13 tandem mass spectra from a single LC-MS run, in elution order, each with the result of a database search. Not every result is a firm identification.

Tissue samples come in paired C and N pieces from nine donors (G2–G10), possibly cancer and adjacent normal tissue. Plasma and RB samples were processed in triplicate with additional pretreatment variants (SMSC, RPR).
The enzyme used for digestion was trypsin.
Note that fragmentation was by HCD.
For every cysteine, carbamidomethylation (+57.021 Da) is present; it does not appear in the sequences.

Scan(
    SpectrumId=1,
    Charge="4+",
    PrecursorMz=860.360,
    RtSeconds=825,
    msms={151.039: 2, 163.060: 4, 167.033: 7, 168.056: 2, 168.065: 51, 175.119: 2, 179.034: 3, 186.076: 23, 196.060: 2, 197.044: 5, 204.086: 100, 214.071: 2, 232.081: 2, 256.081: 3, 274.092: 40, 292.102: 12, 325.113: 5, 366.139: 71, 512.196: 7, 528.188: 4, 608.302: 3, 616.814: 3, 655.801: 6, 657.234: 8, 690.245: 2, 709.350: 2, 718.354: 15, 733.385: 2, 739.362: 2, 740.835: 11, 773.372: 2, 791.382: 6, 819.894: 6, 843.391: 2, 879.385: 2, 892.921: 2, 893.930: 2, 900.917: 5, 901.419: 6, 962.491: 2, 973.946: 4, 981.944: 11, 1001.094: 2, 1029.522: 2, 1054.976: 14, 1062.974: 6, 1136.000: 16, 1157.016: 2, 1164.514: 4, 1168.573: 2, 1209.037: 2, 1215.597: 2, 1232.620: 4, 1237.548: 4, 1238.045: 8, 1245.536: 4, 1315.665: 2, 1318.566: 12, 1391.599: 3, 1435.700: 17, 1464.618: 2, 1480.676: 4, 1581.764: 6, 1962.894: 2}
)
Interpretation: GNVTQHVQGHR carrying about 2206 Da of N-glycan of unsettled composition
Posterior probability: 90%
Fragment annotation:
ox HexNAc-2H2O	168.065
y1	175.119
ox HexNAc-H2O	186.076
ox HexNAc	204.086
ox NeuAc-H2O	274.092
ox NeuAc	292.102
ox HexHexNAc	366.139
ox HexHexNAcFuc	512.196
ox Hex2HexNAc	528.188
Y0^2+	616.814
ox HexHexNAcNeuAc	657.234
b7-H2O	718.354
y6	733.385
Y1+Fuc^2+	791.382
Y2^2+	819.894
Y2+Fuc^2+	892.921
Y3^2+	900.917
Y3^2+ iso1	901.419
y8	962.491
Y4^2+	981.944
Y5^2+	1062.974
Y0	1232.620
Y1	1435.700
Y1+Fuc	1581.764
Y4	1962.894

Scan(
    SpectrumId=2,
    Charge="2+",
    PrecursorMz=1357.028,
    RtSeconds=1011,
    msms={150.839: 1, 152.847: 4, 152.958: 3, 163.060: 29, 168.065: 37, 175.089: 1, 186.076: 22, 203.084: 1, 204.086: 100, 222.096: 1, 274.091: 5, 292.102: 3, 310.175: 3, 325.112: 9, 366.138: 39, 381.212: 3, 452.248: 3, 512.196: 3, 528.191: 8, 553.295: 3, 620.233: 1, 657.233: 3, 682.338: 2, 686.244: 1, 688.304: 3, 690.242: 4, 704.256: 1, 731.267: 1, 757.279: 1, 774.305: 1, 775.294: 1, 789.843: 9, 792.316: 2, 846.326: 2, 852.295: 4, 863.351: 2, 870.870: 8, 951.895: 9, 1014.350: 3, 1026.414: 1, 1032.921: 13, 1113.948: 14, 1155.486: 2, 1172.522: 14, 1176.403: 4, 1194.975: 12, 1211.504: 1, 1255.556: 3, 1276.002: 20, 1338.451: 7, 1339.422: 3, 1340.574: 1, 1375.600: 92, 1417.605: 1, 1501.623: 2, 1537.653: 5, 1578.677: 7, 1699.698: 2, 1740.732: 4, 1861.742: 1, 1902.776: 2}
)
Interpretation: AMSSNETAAYK with an N-glycan of about 1541 Da, composition not settled
Posterior probability: 90%
Fragment annotation:
ox HexNAc-2H2O	168.065
a2	175.089
ox HexNAc-H2O	186.076
b2	203.084
ox HexNAc	204.086
y2	310.175
ox HexHexNAc	366.138
y3	381.212
y4	452.248
ox Hex2HexNAc	528.191
y5	553.295
b6	620.233
y6	682.338
Y1^2+	688.304
b7-NH3	704.256
b8-H2O	774.305
b8-NH3	775.294
Y2^2+	789.843
b8	792.316
b9-NH3	846.326
b9	863.351
Y3^2+	870.870
Y4^2+	951.895
b10	1026.414
Y5^2+	1032.921
Y0	1172.522
Y1	1375.600
Y2	1578.677
Y3	1740.732
Y4	1902.776

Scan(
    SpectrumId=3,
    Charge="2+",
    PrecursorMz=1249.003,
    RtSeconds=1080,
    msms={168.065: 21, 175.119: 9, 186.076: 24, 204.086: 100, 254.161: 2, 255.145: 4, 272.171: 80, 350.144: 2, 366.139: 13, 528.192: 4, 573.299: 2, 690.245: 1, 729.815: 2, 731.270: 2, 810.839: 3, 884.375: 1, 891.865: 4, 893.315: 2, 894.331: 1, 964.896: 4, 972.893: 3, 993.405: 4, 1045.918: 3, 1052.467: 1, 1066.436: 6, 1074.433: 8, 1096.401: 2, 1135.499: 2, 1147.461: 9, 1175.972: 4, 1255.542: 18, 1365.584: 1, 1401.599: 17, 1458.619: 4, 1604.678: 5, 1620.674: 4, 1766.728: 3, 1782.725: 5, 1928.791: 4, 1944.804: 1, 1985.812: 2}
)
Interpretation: SYN[Glycan:HexNAc4Hex3Fuc1]DSVDPR
Posterior probability: 90%
Mods: an N-glycan of composition HexNAc4Hex3Fuc1 on N3 | Formula: C99H157N17O57 | Bonds covered: 3 of 8 | Stretches of unproven order: S1-D4, S5-D7
Fragment annotation:
ox HexNAc-2H2O	168.065
y1	175.119
ox HexNAc-H2O	186.076
ox HexNAc	204.086
y2-H2O	254.161
y2-NH3	255.145
y2	272.171
ox HexHexNAc	366.139
ox Hex2HexNAc	528.192
y5	573.299
Y2^2+	729.815
Y3^2+	810.839
Y4^2+	891.865
Y5^2+	972.893
Y0	1052.467
Y1	1255.542
Y1+Fuc	1401.599
Y2	1458.619
Y2+Fuc	1604.678
Y3	1620.674
Y4	1782.725
Y5	1944.804

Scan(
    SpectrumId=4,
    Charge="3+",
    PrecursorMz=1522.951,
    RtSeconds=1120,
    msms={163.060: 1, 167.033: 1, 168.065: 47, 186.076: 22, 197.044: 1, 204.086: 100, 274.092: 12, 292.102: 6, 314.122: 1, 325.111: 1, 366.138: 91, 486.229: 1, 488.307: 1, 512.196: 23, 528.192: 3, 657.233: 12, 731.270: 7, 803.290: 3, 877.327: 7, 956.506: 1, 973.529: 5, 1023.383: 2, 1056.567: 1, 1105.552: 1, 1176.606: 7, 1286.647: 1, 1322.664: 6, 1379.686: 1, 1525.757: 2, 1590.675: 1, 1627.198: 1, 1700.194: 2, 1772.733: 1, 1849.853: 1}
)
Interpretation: no reliable match

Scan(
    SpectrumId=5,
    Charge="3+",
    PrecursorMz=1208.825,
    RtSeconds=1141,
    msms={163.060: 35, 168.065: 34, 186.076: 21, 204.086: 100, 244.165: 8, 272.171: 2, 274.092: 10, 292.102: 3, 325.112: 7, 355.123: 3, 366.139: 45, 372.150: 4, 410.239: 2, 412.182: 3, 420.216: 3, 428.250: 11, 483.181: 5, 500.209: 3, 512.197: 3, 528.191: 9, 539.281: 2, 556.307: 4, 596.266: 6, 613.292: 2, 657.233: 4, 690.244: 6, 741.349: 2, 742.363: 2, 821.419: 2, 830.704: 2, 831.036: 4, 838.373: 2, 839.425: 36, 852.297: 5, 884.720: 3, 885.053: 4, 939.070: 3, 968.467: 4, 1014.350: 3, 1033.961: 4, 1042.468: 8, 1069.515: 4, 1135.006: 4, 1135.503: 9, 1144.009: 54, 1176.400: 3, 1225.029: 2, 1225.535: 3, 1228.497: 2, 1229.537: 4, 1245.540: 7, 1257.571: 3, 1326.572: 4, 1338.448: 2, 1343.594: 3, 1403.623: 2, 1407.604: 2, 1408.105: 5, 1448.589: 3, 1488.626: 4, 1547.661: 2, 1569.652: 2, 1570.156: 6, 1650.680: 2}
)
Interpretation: QDQQLQNCTEPGEQPSPK plus an N-glycan near 1541 Da; its composition is open
Posterior probability: 90%
Fragment annotation:
ox HexNAc-2H2O	168.065
ox HexNAc-H2O	186.076
ox HexNAc	204.086
y2	244.165
b3-NH3	355.123
ox HexHexNAc	366.139
b3	372.150
y4-H2O	410.239
int. PGEQ	412.182
y8^2+	420.216
y4	428.250
b4-NH3	483.181
b4	500.209
ox Hex2HexNAc	528.191
y5-NH3	539.281
y5	556.307
b5-NH3	596.266
b5	613.292
b6	741.349
y8-H2O	821.419
Y2^3+	830.704
Y2^3+ iso1	831.036
b7-NH3	838.373
y8	839.425
Y3^3+	884.720
Y3^3+ iso1	885.053
y9	968.467
Y0^2+	1042.468
y10	1069.515
Y1^2+	1144.009
b10-NH3	1228.497
y11	1229.537
y12-NH3	1326.572
y12	1343.594
Y4^2+	1407.604
Y4^2+ iso1	1408.105
Y5^2+	1488.626

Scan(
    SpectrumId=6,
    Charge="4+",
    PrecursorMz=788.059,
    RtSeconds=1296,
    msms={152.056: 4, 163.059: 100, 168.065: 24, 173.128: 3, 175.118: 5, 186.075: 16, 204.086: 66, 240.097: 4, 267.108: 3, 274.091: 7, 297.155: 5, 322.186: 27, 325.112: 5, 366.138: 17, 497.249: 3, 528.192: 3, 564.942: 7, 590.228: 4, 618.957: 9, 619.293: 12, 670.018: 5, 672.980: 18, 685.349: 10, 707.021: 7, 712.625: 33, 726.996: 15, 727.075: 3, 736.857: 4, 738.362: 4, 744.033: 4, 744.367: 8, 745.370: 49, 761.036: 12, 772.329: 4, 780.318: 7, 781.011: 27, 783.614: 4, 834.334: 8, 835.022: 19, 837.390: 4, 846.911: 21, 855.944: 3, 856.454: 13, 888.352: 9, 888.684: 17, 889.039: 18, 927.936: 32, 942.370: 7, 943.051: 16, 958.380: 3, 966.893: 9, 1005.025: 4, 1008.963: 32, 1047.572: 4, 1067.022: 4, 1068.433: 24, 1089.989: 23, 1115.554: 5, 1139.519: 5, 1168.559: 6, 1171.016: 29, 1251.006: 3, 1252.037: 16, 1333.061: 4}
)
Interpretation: HEEGHMLN[Glycan:HexNAc2Hex5]CTCFGQGR
Posterior probability: 90%
Mods: an N-glycan of composition HexNAc2Hex5 on N8 | Formula: C123H193N29O61S3 | Bonds covered: 3 of 15 | Stretches of unproven order: H1-E2, E3-H5, M6-G15
Fragment annotation:
ox HexNAc-2H2O	168.065
y1	175.118
ox HexNAc-H2O	186.075
ox HexNAc	204.086
b2	267.108
ox HexHexNAc	366.138
ox Hex2HexNAc	528.192
b5	590.228
Y5^4+	707.021
Y1^3+	712.625
Y2^3+	780.318
Y3^3+	834.334
Y4^3+	888.352
Y4^3+ iso1	888.684
Y5^3+	942.370
Y0^2+	966.893
Y1^2+	1068.433
Y3^2+	1251.006

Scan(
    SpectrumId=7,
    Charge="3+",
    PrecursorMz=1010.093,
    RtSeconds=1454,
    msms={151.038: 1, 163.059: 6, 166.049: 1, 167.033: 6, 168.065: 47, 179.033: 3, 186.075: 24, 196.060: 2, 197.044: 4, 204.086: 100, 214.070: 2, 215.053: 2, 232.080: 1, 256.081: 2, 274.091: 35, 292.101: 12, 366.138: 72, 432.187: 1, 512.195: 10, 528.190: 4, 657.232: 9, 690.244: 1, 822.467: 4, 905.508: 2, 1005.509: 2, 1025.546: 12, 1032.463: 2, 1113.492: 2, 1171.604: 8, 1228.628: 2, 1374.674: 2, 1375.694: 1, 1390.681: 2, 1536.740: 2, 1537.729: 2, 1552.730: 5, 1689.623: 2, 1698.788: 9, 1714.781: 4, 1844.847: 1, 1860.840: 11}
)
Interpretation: unknown

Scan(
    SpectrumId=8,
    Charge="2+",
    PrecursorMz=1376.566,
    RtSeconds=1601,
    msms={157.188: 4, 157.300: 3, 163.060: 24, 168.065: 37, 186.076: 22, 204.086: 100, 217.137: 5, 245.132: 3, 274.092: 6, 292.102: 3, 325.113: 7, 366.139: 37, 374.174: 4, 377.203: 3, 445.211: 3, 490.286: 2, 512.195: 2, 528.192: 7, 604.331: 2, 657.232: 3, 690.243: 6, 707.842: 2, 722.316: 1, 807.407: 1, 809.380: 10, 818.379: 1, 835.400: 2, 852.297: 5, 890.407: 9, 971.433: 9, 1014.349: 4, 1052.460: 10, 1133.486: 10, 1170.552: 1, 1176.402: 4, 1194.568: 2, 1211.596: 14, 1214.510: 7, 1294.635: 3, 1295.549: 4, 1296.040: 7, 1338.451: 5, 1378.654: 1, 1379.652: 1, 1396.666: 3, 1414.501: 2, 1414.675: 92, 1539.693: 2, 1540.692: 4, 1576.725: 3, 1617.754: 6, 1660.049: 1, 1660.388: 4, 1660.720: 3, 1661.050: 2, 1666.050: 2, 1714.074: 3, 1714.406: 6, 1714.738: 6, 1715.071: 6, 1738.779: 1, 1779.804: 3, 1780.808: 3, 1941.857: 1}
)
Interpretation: MLEAYNLTEK, glycosylated (about 1541 Da of glycan, composition uncertain)
Posterior probability: 90%
Fragment annotation:
ox HexNAc-2H2O	168.065
ox HexNAc-H2O	186.076
ox HexNAc	204.086
a2	217.137
b2	245.132
ox HexHexNAc	366.139
b3	374.174
y3	377.203
b4	445.211
y4	490.286
ox Hex2HexNAc	528.192
y5	604.331
Y1^2+	707.842
b6	722.316
a7	807.407
Y2^2+	809.380
b7-NH3	818.379
b7	835.400
Y3^2+	890.407
Y4^2+	971.433
Y5^2+	1052.460
Y0	1211.596
Y1	1414.675
Y2	1617.754
Y3	1779.804
Y3 iso1	1780.808
Y4	1941.857

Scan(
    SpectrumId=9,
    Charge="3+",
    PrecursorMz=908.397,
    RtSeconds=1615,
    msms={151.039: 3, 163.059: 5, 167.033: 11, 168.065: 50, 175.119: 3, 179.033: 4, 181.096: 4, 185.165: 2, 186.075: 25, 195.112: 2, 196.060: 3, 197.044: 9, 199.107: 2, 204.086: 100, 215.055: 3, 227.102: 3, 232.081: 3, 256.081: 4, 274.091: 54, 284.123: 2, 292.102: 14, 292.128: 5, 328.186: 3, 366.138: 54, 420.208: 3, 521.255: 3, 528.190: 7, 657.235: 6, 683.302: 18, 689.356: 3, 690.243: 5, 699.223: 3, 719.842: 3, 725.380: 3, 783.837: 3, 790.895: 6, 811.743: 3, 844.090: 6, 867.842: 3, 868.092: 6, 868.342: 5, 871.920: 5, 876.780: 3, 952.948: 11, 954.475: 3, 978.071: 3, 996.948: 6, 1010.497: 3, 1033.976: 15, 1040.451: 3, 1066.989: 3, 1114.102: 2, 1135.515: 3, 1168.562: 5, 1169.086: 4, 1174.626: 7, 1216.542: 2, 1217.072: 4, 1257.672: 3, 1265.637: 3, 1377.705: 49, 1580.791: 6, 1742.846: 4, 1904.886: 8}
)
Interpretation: IVDVN[Glycan:HexNAc3Hex4NeuAc1]LTSEGK
Posterior probability: 90%
Mods: an N-glycan of composition HexNAc3Hex4NeuAc1 on N5 | Formula: C109H183N17O62 | Bonds covered: 3 of 10 | Stretches of unproven order: I1-D3, V4-L6, S8-K11
Fragment annotation:
ox HexNAc-2H2O	168.065
a2	185.165
ox HexNAc-H2O	186.075
ox HexNAc	204.086
ox NeuAc-H2O	274.091
ox NeuAc	292.102
b3	328.186
ox HexHexNAc	366.138
y4	420.208
y5	521.255
ox Hex2HexNAc	528.190
ox HexHexNAcNeuAc	657.235
Y1^2+	689.356
Y2^2+	790.895
Y3^2+	871.920
Y4^2+	952.948
b9-NH3	954.475
b10-H2O	1010.497
Y5^2+	1033.976
Y0	1174.626
Y1	1377.705
Y2	1580.791
Y3	1742.846
Y4	1904.886

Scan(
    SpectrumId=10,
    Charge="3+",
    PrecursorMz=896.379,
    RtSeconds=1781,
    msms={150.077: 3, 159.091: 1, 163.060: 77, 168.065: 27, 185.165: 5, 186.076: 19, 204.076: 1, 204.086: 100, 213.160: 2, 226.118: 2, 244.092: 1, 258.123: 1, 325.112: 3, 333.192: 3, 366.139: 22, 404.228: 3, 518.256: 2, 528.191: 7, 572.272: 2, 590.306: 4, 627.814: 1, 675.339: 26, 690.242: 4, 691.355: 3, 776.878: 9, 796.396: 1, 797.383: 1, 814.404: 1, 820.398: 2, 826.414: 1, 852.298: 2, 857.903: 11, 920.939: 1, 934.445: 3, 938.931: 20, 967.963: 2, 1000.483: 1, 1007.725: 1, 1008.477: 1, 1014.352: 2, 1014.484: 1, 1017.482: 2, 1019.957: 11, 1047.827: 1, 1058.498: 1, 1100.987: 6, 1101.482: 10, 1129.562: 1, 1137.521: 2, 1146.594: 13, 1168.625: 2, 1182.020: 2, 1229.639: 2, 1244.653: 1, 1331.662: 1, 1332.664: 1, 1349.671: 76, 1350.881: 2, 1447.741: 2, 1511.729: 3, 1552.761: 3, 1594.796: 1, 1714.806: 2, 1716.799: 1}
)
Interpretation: VIN[Glycan:HexNAc2Hex7]ETWAWK
Posterior probability: 90%
Mods: an N-glycan of composition HexNAc2Hex7 on N3 | Formula: C113H175N15O59 | Bonds covered: 7 of 8 | Stretches of unproven order: V1-I2
Fragment annotation:
immonium W	159.091
ox HexNAc-2H2O	168.065
a2	185.165
ox HexNAc-H2O	186.076
ox HexNAc	204.086
b2	213.160
int. NE	244.092
int. WA	258.123
y2	333.192
ox HexHexNAc	366.139
y3	404.228
Y2^3+	518.256
ox Hex2HexNAc	528.191
Y3^3+	572.272
y4	590.306
Y1^2+	675.339
y5	691.355
Y2^2+	776.878
b7-H2O	796.396
b7-NH3	797.383
b7	814.404
y6	820.398
Y3^2+	857.903
y7	934.445
Y4^2+	938.931
b8	1000.483
Y5^2+	1019.957
Y0	1146.594
Y1	1349.671
Y2	1552.761
Y3	1714.806

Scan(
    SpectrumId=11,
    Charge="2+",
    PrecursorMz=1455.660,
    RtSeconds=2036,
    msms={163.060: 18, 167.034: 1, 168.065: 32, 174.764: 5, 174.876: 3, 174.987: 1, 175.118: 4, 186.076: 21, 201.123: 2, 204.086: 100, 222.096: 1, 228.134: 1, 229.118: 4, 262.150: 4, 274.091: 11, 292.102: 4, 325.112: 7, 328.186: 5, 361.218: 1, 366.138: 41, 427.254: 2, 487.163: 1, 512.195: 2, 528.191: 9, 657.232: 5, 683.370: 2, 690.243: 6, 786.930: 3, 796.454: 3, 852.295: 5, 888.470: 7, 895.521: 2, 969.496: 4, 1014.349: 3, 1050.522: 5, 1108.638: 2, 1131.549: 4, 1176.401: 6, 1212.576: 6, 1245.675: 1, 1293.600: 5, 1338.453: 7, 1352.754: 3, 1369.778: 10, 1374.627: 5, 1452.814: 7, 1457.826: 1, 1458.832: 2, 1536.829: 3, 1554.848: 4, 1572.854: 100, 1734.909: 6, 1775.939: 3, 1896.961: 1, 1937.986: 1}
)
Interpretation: DLVVQQLVNVSR with an N-glycan of about 1541 Da, composition not settled
Posterior probability: 90%
Fragment annotation:
ox HexNAc-2H2O	168.065
y1	175.118
ox HexNAc-H2O	186.076
a2	201.123
ox HexNAc	204.086
int. VQ	228.134
b2	229.118
y2	262.150
b3	328.186
y3	361.218
ox HexHexNAc	366.138
b4	427.254
ox Hex2HexNAc	528.191
b6	683.370
Y1^2+	786.930
b7	796.454
Y2^2+	888.470
b8	895.521
Y3^2+	969.496
Y4^2+	1050.522
b10	1108.638
Y5^2+	1131.549
Y0	1369.778
Y1	1572.854
Y2	1775.939
Y3	1937.986

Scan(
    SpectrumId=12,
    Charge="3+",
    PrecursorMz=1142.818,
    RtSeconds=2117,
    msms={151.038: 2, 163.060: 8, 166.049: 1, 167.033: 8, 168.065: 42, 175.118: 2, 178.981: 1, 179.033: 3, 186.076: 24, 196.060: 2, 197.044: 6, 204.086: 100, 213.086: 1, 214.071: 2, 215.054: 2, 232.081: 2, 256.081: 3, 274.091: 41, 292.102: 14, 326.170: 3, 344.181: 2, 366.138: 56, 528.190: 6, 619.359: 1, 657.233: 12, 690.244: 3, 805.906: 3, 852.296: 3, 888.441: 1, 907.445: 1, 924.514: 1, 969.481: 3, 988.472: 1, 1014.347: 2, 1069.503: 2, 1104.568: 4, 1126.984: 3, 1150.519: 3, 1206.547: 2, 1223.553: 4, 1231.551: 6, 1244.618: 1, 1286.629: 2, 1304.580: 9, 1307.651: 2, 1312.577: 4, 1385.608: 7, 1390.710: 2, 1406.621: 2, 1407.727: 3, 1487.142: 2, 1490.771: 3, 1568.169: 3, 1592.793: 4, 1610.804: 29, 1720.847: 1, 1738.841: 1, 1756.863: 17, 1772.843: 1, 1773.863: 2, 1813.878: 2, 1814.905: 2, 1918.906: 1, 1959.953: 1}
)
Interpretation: ETIYPN[Glycan:HexNAc3Hex6Fuc1NeuAc1]ASLLMR
Posterior probability: 90%
Mods: an N-glycan of composition HexNAc3Hex6Fuc1NeuAc1 on N6 | Formula: C139H228N20O76S | Bonds covered: 3 of 11 | Stretches of unproven order: E1-I3, Y4-A7, S8-M11
Fragment annotation:
ox HexNAc-2H2O	168.065
y1	175.118
ox HexNAc-H2O	186.076
ox HexNAc	204.086
b2-H2O	213.086
ox NeuAc-H2O	274.091
ox NeuAc	292.102
b3-H2O	326.170
b3	344.181
ox HexHexNAc	366.138
ox Hex2HexNAc	528.190
y5	619.359
ox HexHexNAcNeuAc	657.233
Y1^2+	805.906
Y2^2+	907.445
Y3^2+	988.472
Y4^2+	1069.503
Y5^2+	1150.519
Y0	1407.727
Y1	1610.804
Y1+Fuc	1756.863
Y2	1813.878
Y2+Fuc	1959.953

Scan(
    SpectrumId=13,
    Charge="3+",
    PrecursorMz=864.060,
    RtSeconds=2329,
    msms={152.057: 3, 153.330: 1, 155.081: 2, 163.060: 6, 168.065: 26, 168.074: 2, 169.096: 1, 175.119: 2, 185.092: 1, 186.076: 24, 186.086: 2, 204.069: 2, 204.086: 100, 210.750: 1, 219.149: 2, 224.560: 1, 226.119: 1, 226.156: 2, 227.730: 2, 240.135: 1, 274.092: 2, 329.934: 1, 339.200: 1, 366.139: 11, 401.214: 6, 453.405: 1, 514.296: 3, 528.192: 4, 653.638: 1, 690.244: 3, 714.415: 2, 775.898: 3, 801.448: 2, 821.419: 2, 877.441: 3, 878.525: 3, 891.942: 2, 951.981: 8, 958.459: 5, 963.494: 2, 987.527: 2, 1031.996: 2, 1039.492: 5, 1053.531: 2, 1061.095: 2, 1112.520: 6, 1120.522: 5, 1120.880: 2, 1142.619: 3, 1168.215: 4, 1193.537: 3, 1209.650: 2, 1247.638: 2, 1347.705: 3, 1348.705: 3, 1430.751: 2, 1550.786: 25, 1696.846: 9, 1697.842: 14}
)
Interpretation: FVN[Glycan:HexNAc3Hex3Fuc1]WSSLLPER isolated at M+1
Posterior probability: 90%
Mods: an N-glycan of composition HexNAc3Hex3Fuc1 on N3 | Formula: C111H173N19O51 | Bonds covered: 6 of 10 | Stretches of unproven order: F1-N3, S6-L7, P9-E10
Fragment annotation:
ox HexNAc-2H2O	168.065
y1	175.119
ox HexNAc-H2O	186.076
ox HexNAc	204.086
a2	219.149
ox HexHexNAc	366.139
y3	401.214
y4	514.296
ox Hex2HexNAc	528.192
y6	714.415
Y1^2+	775.898
y7	801.448
Y2^2+	877.441
Y3^2+	958.459
y8	987.527
Y4^2+	1039.492
Y5^2+	1120.522
Y0	1347.705
Y0 iso1	1348.705
Y1	1550.786
Y1+Fuc	1696.846
Y1+Fuc iso1	1697.842